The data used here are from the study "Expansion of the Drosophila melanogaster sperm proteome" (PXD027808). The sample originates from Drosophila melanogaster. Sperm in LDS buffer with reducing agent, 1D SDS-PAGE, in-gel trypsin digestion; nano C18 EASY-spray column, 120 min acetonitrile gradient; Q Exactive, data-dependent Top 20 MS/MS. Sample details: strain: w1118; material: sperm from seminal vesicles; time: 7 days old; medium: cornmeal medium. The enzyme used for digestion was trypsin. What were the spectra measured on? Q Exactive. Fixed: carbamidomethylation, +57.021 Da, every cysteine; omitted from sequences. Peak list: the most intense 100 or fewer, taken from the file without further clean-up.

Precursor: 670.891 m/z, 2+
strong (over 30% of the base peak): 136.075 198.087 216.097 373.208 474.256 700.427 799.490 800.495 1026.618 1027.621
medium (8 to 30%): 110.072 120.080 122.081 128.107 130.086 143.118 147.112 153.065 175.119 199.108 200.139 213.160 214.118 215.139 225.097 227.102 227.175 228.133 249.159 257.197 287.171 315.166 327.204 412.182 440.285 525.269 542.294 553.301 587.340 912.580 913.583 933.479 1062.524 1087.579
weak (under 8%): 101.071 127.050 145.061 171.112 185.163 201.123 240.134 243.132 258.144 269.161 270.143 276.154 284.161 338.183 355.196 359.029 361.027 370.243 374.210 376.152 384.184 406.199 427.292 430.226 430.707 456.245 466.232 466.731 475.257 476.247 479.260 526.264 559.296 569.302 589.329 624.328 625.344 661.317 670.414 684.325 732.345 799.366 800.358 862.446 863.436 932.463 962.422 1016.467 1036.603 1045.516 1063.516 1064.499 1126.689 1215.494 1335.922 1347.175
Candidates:
  GSAVNIVLITPEK, probability 99%
Matched intensity: 68%
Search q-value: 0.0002
Protein match: Mitochondrial glutamate carrier 2 (GC2, Q8INJ3)
Measured neutral mass: 1339.767 Da
Stretches of unproven order: G1-S2
Assignments: 127.050 is b2-H2O, 130.086 is y1-NH3, 143.118 is internal-AV-CO, 145.061 is b2, 147.112 is y1, 171.112 is internal-AV, 185.163 is internal-IV-CO, 198.087 is b3-H2O, 199.108 is internal-TP, 200.139 is internal-NI-CO, 213.160 is internal-IV, 214.118 is internal-VN, 215.139 is internal-IT, 216.097 is b3, 227.102 is internal-PE, 227.175 is internal-LI, 228.133 is internal-NI, 258.144 is y2-H2O, 276.154 is y2, 287.171 is a4, 315.166 is b4, 327.204 is internal-VNI, 355.196 is y3-H2O, 373.208 is y3, 374.210 is y3 isotope, 412.182 is b5-NH3, 427.292 is internal-VLIT, 440.285 is internal-NIVL, 456.245 is y4-H2O, 474.256 is y4, 475.257 is y4 isotope, 525.269 is b6-NH3, 542.294 is b6, 587.340 is y5, 624.328 is b7-NH3, 700.427 is y6, 799.490 is y7, 800.495 is y7 isotope, 912.580 is y8, 913.583 is y8 isotope, 1026.618 is y9, 1027.621 is y9 isotope